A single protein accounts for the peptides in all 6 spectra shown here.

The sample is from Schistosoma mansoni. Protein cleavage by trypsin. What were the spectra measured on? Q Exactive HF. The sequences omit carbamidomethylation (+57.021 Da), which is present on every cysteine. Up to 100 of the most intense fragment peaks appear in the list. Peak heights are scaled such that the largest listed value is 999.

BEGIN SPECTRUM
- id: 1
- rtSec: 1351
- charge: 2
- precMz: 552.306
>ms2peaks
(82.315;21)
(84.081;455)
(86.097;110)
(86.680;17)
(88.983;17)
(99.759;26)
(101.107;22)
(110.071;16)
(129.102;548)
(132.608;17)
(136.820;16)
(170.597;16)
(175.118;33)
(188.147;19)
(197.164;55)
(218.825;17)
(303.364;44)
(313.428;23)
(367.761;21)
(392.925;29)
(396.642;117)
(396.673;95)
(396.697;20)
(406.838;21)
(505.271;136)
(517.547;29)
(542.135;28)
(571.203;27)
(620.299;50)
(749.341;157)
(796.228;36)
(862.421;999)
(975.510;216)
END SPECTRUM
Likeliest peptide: KILEDTQTR, 99%
Matched peaks: imm K-NH3 84.08 | imm L/I 86.10 | a1 101.11 | y1 175.12 | y4 505.27 | y5 620.30 | y6 749.34 | y7 862.42 | y8 975.51

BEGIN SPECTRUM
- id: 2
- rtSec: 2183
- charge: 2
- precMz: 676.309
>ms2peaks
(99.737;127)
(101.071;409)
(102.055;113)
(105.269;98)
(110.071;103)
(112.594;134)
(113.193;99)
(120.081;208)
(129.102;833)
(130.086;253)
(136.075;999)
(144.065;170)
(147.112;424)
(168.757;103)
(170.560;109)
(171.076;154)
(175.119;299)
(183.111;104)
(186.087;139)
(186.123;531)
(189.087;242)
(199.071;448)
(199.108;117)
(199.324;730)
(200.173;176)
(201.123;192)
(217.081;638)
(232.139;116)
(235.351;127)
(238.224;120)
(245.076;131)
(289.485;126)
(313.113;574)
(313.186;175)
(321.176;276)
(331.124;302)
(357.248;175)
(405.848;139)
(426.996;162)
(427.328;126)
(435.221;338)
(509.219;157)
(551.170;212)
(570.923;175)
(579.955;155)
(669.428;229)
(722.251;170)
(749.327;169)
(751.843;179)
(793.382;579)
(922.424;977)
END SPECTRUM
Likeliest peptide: DTNVEMNLNSSK, 99%
Matched peaks: imm E 102.06 | y1-H2O 129.10 | y1-NH3 130.09 | y1 147.11 | a2 189.09 | b2-H2O 199.07 | b2 217.08 | b3-H2O 313.11 | y3 321.18 | b3 331.12 | y4 435.22 | y7 793.38 | y8 922.42

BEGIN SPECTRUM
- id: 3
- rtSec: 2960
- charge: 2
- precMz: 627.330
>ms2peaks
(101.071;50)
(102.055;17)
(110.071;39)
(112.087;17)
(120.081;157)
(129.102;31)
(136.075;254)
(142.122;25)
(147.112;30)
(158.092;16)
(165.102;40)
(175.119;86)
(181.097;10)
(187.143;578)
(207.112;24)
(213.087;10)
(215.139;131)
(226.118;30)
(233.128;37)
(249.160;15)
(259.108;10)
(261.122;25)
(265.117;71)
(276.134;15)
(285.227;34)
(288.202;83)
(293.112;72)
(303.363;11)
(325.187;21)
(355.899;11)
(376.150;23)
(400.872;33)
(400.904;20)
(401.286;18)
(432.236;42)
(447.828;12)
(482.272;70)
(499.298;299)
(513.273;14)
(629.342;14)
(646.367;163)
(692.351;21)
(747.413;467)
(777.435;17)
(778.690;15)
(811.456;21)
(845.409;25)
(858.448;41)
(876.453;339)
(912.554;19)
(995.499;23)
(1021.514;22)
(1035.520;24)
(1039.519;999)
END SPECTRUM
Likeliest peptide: TIYETFPQVR, 99%
Matched peaks: imm Q 101.07 | imm E 102.06 | imm R-NH3 112.09 | imm F 120.08 | imm Y 136.08 | y1-NH3 158.09 | y1 175.12 | a2 187.14 | b2 215.14 | internal PQ 226.12 | internal YE-CO 265.12 | internal YE 293.11 | internal PQV 325.19 | y4-NH3 482.27 | y4 499.30 | y5-NH3 629.34 | y5 646.37 | y6 747.41 | y7-H2O 858.45 | y7 876.45 | y8-H2O 1021.51 | y8 1039.52

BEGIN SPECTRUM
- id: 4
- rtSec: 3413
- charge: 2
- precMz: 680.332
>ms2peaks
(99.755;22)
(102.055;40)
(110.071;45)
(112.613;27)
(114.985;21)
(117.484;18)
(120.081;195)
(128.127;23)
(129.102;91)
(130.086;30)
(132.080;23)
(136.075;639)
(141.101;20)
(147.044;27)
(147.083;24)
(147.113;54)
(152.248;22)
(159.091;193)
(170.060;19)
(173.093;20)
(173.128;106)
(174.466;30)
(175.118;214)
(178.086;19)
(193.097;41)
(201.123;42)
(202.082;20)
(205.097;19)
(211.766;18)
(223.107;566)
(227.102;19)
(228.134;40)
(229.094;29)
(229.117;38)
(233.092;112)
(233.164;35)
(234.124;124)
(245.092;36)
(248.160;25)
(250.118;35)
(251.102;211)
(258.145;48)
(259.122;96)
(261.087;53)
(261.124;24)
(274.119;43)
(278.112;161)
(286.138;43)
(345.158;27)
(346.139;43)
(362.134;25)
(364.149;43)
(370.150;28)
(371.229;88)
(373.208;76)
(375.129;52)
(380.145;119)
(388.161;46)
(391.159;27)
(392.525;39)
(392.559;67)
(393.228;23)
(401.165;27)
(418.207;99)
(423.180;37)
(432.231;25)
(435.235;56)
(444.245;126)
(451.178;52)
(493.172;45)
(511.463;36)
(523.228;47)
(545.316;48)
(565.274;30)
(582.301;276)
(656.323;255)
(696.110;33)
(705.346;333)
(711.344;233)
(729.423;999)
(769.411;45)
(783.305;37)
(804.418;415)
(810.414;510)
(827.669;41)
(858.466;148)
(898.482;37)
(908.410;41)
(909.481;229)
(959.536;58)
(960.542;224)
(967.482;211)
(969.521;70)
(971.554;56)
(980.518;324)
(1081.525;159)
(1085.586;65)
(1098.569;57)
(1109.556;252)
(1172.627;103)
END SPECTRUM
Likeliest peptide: SYEAVVEFPYR, 99%
Matched peaks: imm E 102.06 | imm F 120.08 | imm Y 136.08 | y1 175.12 | internal VE-CO 201.12 | a2 223.11 | internal VE 229.12 | b2-H2O 233.09 | b2 251.10 | internal PY 261.12 | internal YEA-H2O 346.14 | b3-H2O 362.13 | internal YEA 364.15 | b3 380.15 | y3-NH3 418.21 | y3 435.24 | b4 451.18 | y4-NH3 565.27 | y4 582.30 | y5 711.34 | y6 810.41 | y7 909.48 | y8 980.52 | y9 1109.56
Looks chimeric with: NFESLIPDAPEK (2+, m/z 680.34): y1 147.11 | y3 373.21 | b3 391.16 | y4 444.25 | y6 656.32 | y7 769.41 | y9 969.52 | y10 1098.57

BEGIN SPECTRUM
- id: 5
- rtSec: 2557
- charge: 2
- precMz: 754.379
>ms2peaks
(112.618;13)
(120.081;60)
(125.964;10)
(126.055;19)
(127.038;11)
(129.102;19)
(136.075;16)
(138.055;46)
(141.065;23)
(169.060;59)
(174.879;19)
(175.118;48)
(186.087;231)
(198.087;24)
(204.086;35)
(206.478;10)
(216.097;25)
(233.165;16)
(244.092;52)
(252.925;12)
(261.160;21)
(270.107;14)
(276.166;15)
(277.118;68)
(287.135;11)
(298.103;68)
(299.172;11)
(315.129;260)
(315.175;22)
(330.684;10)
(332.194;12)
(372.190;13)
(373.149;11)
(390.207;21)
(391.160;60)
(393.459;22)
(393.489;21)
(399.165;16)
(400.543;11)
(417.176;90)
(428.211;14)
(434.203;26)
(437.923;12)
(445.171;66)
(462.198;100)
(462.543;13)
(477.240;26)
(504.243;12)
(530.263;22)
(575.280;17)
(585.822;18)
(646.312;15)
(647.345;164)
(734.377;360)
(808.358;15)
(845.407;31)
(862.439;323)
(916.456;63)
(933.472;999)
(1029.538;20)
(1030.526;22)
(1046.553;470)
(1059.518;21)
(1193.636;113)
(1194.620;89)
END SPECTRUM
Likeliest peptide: ANEFIAQSGLSNTR, 99%
Matched peaks: imm F 120.08 | b2-NH3 169.06 | y1 175.12 | b2 186.09 | internal QS-H2O 198.09 | internal QS 216.10 | internal FI-CO 233.17 | internal NE 244.09 | internal FI 261.16 | y2 276.17 | internal EF 277.12 | a3 287.14 | b3-NH3 298.10 | b3 315.13 | internal FIA 332.19 | internal NEF-H2O 373.15 | y3 390.21 | internal NEF 391.16 | a4 434.20 | b4-NH3 445.17 | b4 462.20 | y4 477.24 | internal NEFI 504.24 | b5 575.28 | b6 646.31 | y6 647.35 | y7 734.38 | y8-NH3 845.41 | y8 862.44 | y9 933.47 | y10-NH3 1029.54 | y10 1046.55

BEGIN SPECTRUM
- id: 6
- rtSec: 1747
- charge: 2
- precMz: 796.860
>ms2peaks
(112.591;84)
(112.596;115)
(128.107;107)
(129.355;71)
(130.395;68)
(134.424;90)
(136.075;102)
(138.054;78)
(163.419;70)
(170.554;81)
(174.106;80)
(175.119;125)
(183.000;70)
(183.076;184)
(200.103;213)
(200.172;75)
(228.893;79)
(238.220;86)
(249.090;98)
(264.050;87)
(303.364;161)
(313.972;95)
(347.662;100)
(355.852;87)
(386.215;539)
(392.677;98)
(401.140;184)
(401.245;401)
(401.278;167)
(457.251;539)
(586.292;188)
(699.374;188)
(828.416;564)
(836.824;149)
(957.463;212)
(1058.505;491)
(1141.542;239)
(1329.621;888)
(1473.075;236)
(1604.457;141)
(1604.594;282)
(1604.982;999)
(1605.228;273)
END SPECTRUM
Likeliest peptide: AQSTM[Oxidation]TEEIEAPNR, 99%
Matched peaks: y1 175.12 | b2-NH3 183.08 | b2 200.10 | y3 386.22 | y4 457.25 | y5 586.29 | y6 699.37 | y7 828.42 | y8 957.46 | y9 1058.51 | y10-CH4SO 1141.54 | y12-CH4SO 1329.62

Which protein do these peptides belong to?
Vigilin (A0A5K4FAU6).

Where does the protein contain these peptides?
DTNVEMNLNSSK (82-93), AQSTMTEEIEAPNR (333-346), TIYETFPQVR (508-517), KILEDTQTR (591-599), SYEAVVEFPYR (1092-1102), ANEFIAQSGLSNTR (1310-1323).

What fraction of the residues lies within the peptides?
The coverage comes to 70 of 1331 residues, or 5%.